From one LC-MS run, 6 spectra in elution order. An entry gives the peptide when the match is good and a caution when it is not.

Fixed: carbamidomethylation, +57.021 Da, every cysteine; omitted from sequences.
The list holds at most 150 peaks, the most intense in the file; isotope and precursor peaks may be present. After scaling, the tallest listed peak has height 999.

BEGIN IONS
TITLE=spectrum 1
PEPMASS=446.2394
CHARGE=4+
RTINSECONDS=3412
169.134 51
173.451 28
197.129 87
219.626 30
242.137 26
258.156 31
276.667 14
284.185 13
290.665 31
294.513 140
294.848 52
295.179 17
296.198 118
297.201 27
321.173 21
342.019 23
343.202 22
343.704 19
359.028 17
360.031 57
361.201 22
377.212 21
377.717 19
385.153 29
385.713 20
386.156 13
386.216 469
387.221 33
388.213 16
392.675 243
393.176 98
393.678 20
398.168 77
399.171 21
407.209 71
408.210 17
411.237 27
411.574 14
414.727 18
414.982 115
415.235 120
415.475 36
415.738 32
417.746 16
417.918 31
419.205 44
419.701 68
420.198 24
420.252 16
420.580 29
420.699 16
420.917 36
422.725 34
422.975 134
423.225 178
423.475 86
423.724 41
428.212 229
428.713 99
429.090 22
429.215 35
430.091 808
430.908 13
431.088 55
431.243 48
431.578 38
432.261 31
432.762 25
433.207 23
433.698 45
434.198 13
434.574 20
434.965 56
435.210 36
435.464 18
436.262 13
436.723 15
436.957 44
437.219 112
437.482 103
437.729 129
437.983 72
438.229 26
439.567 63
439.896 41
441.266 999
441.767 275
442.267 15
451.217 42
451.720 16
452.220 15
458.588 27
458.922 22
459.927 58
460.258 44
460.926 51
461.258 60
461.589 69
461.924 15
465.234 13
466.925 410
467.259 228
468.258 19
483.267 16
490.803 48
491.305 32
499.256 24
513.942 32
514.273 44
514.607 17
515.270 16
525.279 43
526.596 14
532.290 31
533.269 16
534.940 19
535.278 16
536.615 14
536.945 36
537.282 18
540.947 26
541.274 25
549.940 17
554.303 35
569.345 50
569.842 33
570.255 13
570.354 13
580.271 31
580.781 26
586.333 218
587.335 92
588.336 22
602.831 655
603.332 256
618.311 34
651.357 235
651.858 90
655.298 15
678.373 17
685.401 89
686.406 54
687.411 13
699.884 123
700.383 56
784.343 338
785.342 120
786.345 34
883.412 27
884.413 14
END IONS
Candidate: ELCRNEVPVVPERGK
Certainty: 0.85
Bonds covered: 5 of 14
Stretches of unproven order: E1-L2, C3-E6, P8-V9, P11-K15
Marked peaks:
mz,ion
294.513,y8(3+)
294.848,y8(3+) isotope
295.179,y8(3+) 2nd isotope
296.198,internal-VPV
297.201,internal-VPV isotope
343.202,y6(2+)
343.704,y6(2+) isotope
385.153,b3-18
386.156,b3-18 isotope
392.675,b6-18(2+)
393.176,b6-18(2+) isotope
393.678,b6-18(2+) 2nd isotope
432.261,y8-18(2+)
432.762,y8-18(2+) isotope
441.266,y8(2+)
441.767,y8(2+) isotope
442.267,y8(2+) 2nd isotope
451.217,b7(2+)
451.720,b7(2+) isotope
452.220,b7(2+) 2nd isotope
490.803,y9(2+)
491.305,y9(2+) isotope
513.942,y13(3+)
514.273,y13(3+) isotope
514.607,y13(3+) 2nd isotope
586.333,y5
587.335,y5 isotope
588.336,y5 2nd isotope
655.298,b5-18
685.401,y6
686.406,y6 isotope
687.411,y6 2nd isotope
784.343,b6-18
785.342,b6-18 isotope
786.345,b6-18 2nd isotope
883.412,b7-18
884.413,b7-18 isotope

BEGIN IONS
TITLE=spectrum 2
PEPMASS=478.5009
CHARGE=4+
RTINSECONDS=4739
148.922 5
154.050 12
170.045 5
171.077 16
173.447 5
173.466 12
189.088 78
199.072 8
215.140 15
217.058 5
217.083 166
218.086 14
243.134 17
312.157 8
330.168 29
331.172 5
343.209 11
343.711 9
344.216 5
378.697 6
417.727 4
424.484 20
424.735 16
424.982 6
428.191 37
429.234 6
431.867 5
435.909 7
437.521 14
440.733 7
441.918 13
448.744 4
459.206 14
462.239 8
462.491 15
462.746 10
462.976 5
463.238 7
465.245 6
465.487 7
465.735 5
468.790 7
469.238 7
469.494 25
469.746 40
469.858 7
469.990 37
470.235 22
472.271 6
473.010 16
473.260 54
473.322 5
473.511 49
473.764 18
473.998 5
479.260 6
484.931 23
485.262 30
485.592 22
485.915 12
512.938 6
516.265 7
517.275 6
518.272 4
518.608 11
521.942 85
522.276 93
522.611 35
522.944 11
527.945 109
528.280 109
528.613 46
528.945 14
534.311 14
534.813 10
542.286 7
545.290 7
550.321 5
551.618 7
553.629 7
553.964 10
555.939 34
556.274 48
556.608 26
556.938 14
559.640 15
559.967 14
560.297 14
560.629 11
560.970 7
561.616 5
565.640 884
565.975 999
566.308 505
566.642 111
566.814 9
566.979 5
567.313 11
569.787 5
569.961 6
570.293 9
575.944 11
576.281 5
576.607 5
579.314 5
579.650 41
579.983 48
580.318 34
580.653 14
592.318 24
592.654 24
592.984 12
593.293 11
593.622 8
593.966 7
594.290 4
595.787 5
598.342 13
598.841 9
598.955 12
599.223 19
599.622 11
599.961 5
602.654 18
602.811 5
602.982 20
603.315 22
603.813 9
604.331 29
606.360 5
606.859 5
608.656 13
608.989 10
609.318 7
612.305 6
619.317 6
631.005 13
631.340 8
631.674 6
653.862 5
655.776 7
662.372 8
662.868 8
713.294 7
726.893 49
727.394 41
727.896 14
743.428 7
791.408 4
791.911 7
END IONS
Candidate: SELEEQQMHLNVGLRK
Certainty: 0.90
Bonds covered: 9 of 15
Stretches of unproven order: H9-V12, G13-K16
Marked peaks:
mz,ion
189.088,a2
199.072,b2-18
215.140,internal-EL-28
217.083,b2
218.086,b2 isotope
243.134,internal-EL
312.157,b3-18
330.168,b3
331.172,b3 isotope
424.484,y14(4+)
424.735,y14(4+) isotope
424.982,y14(4+) 2nd isotope
441.918,y11(3+)
459.206,b4
468.790,y8(2+)
473.322,y4
473.998,precursor-18(4+)
484.931,y12(3+)
485.262,y12(3+) isotope
527.945,y13(3+)
528.280,y13(3+) isotope
528.613,y13(3+) 2nd isotope
528.945,y13(3+) 3rd isotope
534.311,y9(2+)
534.813,y9(2+) isotope
565.640,y14(3+)
565.975,y14(3+) isotope
566.308,y14(3+) 2nd isotope
566.642,y14(3+) 3rd isotope
598.342,y10(2+)
598.841,y10(2+) isotope
608.656,y15(3+)
608.989,y15(3+) isotope
609.318,y15(3+) 2nd isotope
653.862,y11-17(2+)
662.372,y11(2+)
662.868,y11(2+) isotope
726.893,y12(2+)
727.394,y12(2+) isotope
727.896,y12(2+) 2nd isotope
791.408,y13(2+)
791.911,y13(2+) isotope

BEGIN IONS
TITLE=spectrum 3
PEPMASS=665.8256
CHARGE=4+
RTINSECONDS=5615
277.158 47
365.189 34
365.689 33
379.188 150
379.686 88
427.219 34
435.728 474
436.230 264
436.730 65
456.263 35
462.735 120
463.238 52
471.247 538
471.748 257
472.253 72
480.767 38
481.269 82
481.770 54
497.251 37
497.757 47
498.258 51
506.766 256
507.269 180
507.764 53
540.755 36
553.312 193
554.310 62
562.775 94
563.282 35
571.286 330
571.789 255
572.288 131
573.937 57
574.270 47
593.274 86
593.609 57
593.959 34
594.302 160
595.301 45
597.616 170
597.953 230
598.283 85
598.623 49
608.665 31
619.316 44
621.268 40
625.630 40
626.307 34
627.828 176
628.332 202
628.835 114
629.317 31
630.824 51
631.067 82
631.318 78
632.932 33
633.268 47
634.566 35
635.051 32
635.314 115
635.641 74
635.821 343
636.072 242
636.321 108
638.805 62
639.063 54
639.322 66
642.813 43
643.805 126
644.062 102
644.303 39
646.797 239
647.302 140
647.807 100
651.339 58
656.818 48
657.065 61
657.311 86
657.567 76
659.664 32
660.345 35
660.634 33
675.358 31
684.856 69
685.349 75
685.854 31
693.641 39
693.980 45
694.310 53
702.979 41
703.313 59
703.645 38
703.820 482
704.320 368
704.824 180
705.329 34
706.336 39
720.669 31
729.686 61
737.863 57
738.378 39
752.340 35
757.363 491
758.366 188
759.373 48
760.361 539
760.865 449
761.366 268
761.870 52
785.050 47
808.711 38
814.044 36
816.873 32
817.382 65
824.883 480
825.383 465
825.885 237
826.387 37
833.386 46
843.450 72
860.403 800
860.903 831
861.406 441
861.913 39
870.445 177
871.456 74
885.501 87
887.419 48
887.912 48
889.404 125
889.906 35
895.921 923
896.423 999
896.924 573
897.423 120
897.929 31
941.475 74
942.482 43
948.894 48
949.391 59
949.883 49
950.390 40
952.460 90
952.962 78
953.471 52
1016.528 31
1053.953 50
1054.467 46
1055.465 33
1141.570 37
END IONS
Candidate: HLATGNYLAAELNPDYRDAQNEGK
Certainty: 0.90
Bonds covered: 9 of 23
Stretches of unproven order: H1-N6, P14-D15, Y16-K24
Marked peaks:
mz,ion
277.158,internal-YL
379.188,b7(2+)
379.686,b7(2+) isotope
427.219,b8-17(2+)
435.728,b8(2+)
436.230,b8(2+) isotope
436.730,b8(2+) 2nd isotope
462.735,b9-17(2+)
463.238,b9-17(2+) isotope
471.247,b9(2+)
471.748,b9(2+) isotope
472.253,b9(2+) 2nd isotope
497.757,b10-18(2+)
498.258,b10-17(2+)
506.766,b10(2+)
507.269,b10(2+) isotope
540.755,y9(2+)
562.775,b11-17(2+)
571.286,b11(2+)
571.789,b11(2+) isotope
572.288,b11(2+) 2nd isotope
573.937,y15(3+)
574.270,y15(3+) isotope
594.302,b6
595.301,b6 isotope
597.616,y16(3+)
597.953,y16(3+) isotope
598.283,y16(3+) 2nd isotope
598.623,y16(3+) 3rd isotope
619.316,b12-17(2+)
627.828,b12(2+)
628.332,b12(2+) isotope
628.835,b12(2+) 2nd isotope
635.314,y17(3+)
646.797,y11(2+)
647.302,y11(2+) isotope
647.807,y11(2+) 2nd isotope
684.856,b13(2+)
703.820,y12(2+)
704.320,y12(2+) isotope
704.824,y12(2+) 2nd isotope
705.329,y12(2+) 3rd isotope
757.363,b7
758.366,b7 isotope
759.373,b7 2nd isotope
760.361,y13(2+)
760.865,y13(2+) isotope
761.366,y13(2+) 2nd isotope
761.870,y13(2+) 3rd isotope
824.883,y14(2+)
825.383,y14(2+) isotope
825.885,y14(2+) 2nd isotope
826.387,y14(2+) 3rd isotope
860.403,y15(2+)
860.903,y15(2+) isotope
861.406,y15(2+) 2nd isotope
861.913,y15(2+) 3rd isotope
870.445,b8
871.456,b8 isotope
887.419,y16-17(2+)
895.921,y16(2+)
896.423,y16(2+) isotope
896.924,y16(2+) 2nd isotope
897.423,y16(2+) 3rd isotope
941.475,b9
942.482,b9 isotope
952.460,y17(2+)
952.962,y17(2+) isotope
953.471,y17(2+) 2nd isotope
1141.570,b11

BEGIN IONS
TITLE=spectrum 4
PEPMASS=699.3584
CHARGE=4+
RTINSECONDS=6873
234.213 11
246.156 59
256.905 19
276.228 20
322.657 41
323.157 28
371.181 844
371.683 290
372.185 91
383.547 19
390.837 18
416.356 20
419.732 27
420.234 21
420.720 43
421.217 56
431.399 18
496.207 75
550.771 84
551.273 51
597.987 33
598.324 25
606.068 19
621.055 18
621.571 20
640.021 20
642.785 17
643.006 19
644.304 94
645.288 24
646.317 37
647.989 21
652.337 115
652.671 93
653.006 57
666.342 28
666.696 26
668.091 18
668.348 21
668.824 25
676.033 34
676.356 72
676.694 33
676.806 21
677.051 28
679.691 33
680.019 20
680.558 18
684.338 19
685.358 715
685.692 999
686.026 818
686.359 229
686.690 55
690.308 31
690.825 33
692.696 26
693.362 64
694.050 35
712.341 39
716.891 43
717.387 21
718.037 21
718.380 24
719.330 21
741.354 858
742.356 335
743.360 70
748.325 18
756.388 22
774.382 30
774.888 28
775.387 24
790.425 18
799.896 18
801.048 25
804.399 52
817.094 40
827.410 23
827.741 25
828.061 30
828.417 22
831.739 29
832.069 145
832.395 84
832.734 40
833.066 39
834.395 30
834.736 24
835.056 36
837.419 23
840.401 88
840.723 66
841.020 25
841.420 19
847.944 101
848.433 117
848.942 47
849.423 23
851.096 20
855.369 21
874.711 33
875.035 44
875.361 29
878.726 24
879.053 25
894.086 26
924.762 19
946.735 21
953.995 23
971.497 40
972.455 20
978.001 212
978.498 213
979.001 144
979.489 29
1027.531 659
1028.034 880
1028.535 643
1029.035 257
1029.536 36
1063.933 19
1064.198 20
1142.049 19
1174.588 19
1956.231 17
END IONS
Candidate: LERPIHLACTAGIFDPYVPPEGDAR
Certainty: 0.90
Bonds covered: 8 of 24
Stretches of unproven order: L1-I13, P20-D23, A24-R25
Marked peaks:
mz,ion
246.156,y2
322.657,y6(2+)
323.157,y6(2+) isotope
371.181,y7(2+)
371.683,y7(2+) isotope
372.185,y7(2+) 2nd isotope
420.720,y8(2+)
496.207,internal-PPEGD
550.771,y10(2+)
551.273,y10(2+) isotope
597.987,b16(3+)
598.324,b16(3+) isotope
644.304,y6
652.337,b17(3+)
652.671,b17(3+) isotope
653.006,b17(3+) 2nd isotope
685.358,b18(3+)
685.692,b18(3+) isotope
686.026,b18(3+) 2nd isotope
686.359,b18(3+) 3rd isotope
716.891,b13(2+)
717.387,b13(2+) isotope
741.354,y7
742.356,y7 isotope
743.360,y7 2nd isotope
790.425,b14(2+)
847.944,b15(2+)
978.001,b17(2+)
978.498,b17(2+) isotope
979.001,b17(2+) 2nd isotope
1027.531,b18(2+)
1028.034,b18(2+) isotope
1028.535,b18(2+) 2nd isotope
1029.035,b18(2+) 3rd isotope

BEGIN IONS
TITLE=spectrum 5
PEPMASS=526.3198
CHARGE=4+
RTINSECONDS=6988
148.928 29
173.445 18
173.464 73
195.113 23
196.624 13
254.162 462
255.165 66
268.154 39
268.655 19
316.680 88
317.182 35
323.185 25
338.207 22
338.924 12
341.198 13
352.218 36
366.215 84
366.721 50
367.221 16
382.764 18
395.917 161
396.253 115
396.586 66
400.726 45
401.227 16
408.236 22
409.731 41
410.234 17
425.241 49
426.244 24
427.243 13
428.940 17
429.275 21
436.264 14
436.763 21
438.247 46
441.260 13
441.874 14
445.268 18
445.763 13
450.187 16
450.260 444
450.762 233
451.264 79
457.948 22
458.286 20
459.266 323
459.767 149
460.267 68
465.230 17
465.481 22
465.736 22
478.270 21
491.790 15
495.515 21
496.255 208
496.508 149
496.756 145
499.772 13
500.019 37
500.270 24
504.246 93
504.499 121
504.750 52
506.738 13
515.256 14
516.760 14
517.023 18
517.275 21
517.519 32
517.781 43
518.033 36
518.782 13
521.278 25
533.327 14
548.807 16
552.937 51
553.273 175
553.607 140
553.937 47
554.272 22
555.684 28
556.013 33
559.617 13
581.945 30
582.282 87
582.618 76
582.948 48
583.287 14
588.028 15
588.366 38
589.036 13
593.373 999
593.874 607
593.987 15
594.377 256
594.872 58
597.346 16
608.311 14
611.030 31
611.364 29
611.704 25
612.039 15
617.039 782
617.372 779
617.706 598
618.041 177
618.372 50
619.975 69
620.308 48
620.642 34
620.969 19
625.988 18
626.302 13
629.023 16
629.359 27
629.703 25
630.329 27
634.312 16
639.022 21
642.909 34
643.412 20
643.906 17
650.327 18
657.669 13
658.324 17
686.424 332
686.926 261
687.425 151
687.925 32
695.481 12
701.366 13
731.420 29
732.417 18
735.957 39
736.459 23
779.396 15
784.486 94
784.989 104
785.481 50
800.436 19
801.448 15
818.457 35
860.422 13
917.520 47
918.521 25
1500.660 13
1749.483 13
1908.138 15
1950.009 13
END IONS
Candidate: RPSPPPVSVPYLSPLVLRK
Certainty: 0.90
Bonds covered: 8 of 18
Stretches of unproven order: R1-P2, P10-K19
Marked peaks:
mz,ion
195.113,internal-PP
254.162,b2
255.165,b2 isotope
268.154,b5(2+)
268.655,b5(2+) isotope
316.680,b6(2+)
317.182,b6(2+) isotope
323.185,b3-18
341.198,b3
366.215,b7(2+)
395.917,y10(3+)
396.253,y10(3+) isotope
396.586,y10(3+) 2nd isotope
400.726,b8-18(2+)
401.227,b8-18(2+) isotope
409.731,b8(2+)
410.234,b8(2+) isotope
428.940,y11(3+)
429.275,y11(3+) isotope
438.247,b4
450.260,b9-18(2+)
450.762,b9-18(2+) isotope
451.264,b9-18(2+) 2nd isotope
457.948,y12(3+)
458.286,y12(3+) isotope
459.266,b9(2+)
459.767,b9(2+) isotope
460.267,b9(2+) 2nd isotope
478.270,internal-PPPVS
588.028,y16(3+)
593.373,y10(2+)
593.874,y10(2+) isotope
594.377,y10(2+) 2nd isotope
617.039,y17(3+)
617.372,y17(3+) isotope
617.706,y17(3+) 2nd isotope
618.041,y17(3+) 3rd isotope
642.909,y11(2+)
643.412,y11(2+) isotope
686.424,y12(2+)
686.926,y12(2+) isotope
687.425,y12(2+) 2nd isotope
687.925,y12(2+) 3rd isotope
731.420,b7
732.417,b7 isotope
735.957,y13(2+)
736.459,y13(2+) isotope
784.486,y14(2+)
784.989,y14(2+) isotope
800.436,b8-18
818.457,b8
917.520,b9
918.521,b9 isotope

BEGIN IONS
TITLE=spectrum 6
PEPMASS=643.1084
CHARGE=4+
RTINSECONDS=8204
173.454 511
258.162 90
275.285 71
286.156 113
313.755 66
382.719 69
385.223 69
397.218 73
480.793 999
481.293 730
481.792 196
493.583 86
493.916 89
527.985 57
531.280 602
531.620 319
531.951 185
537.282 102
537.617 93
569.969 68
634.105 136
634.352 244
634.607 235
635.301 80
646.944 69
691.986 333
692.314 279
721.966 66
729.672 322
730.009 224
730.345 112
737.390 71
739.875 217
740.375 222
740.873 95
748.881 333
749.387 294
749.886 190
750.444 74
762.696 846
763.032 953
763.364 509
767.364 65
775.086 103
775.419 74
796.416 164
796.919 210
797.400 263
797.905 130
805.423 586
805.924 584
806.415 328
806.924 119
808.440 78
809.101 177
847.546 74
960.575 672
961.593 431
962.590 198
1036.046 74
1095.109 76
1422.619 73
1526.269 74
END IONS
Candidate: VHITEQSRYPPSTLPLEIFITK
Certainty: 0.60
Marked peaks:
mz,ion
480.793,y8(2+)
481.293,y8(2+) isotope
481.792,y8(2+) 2nd isotope
537.282,b14(3+)
537.617,b14(3+) isotope
739.875,b13-18(2+)
740.375,b13-18(2+) isotope
740.873,b13-18(2+) 2nd isotope
748.881,b13(2+)
749.387,b13(2+) isotope
749.886,b13(2+) 2nd isotope
750.444,y6
796.416,b14-18(2+)
796.919,b14-18(2+) isotope
805.423,b14(2+)
805.924,b14(2+) isotope
808.440,b21(3+)
960.575,y8

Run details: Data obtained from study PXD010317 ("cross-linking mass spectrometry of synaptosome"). Source species: Mus musculus. Cross-linking mass spectrometry with the MS-cleavable cross-linker DSSO was used to map protein-protein interactions and complex architecture in synaptosome and microsome fractions from mouse hippocampus and cerebellum. Each preparation was fractionated by strong cation exchange and the later, higher-charged fractions were analysed by LC-MS. Recorded for this sample: run type: fraction series; strain: C57BL/6; material: cerebellum; extract: synaptosome fraction; treatment: DSSO cross-linking; fraction: SCX fraction 19. The proteins were cleaved with trypsin. Spectra from LTQ Orbitrap Elite, fragmentation method CID.